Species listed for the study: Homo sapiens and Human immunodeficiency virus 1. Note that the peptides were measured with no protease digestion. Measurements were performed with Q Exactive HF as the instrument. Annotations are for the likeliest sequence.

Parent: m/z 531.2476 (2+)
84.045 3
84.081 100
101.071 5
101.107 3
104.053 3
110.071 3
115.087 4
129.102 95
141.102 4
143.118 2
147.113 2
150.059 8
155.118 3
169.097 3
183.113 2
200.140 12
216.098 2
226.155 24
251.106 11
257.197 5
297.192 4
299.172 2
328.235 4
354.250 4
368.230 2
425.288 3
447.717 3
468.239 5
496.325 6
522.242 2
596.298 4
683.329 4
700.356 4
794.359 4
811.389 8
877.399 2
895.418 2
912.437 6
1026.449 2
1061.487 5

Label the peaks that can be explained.
imm(Q-NH3) 84.05
imm(K-NH3) 84.08
imm(Q) 101.07
a1+ 101.11
imm(M) 104.05
imm(H) 110.07
y1+ 150.06
b2-NH3+ 183.11
b2+ 200.14
y2+ 251.11
b8-H2O++ 447.72
b4+ 468.24
p-H2O++ 522.24
b5+ 596.30
b6+ 683.33
b7-NH3+ 794.36
b7+ 811.39
b8-NH3+ 895.42
b8+ 912.44
p+ 1061.49

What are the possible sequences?
KAMHQSQTM
Probability correct: 0.99

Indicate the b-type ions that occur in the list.
b2, b4, b5, b6, b7 and b8.

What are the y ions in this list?
y1 and y2.

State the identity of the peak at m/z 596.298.
m/z 596.298: b5+, the first 5 residues (KAMHQ), charge 1+.

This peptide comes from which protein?
CUGBP Elav-like family member 2 (CELF2, O95319, Homo sapiens), residues 190 to 198.